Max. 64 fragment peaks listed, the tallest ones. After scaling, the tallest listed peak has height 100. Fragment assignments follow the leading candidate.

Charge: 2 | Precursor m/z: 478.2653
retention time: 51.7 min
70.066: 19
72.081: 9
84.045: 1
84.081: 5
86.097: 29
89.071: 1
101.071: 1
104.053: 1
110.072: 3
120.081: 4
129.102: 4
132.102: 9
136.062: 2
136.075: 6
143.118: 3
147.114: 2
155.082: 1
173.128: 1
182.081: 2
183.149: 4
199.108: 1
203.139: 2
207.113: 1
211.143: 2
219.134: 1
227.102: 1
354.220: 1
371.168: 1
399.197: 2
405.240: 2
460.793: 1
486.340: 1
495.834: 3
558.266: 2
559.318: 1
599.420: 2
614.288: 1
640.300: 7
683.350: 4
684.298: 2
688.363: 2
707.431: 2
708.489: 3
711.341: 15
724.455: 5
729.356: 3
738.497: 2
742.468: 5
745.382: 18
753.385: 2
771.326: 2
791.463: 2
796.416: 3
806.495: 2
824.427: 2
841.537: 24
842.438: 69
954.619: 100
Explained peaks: 70.066 = imm. P | 84.045 = imm. E-H2O | 86.097 = imm. L/I | 132.102 = y1 | 183.149 = a2 | 203.139 = y2 | 211.143 = b2 | 559.318 = y5 | 640.300 = PGEREA internal | 688.363 = y6 | 745.382 = y7 | 753.385 = b7 | 824.427 = b8 | 842.438 = y8
Sequence: LPGEREAAL
Confidence: 0.99
Lower-ranked matches: none
Precursor mass error: +2.7 ppm
Share of listed intensity explained: 41%
Bond coverage: 6 of 8
Protein match: Formin-1 (FMN1, Q68DA7)
Residues: 543-551
Residues whose order the peaks leave open: R5-A7

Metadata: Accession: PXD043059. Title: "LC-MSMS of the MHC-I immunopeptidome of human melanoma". Sample origin: Homo sapiens. Experimental condition: extract: MHC class I immunoprecipitated peptides. The spectra come from peptides that were not subjected to protease digestion. Acquisition instrument: orbitrap.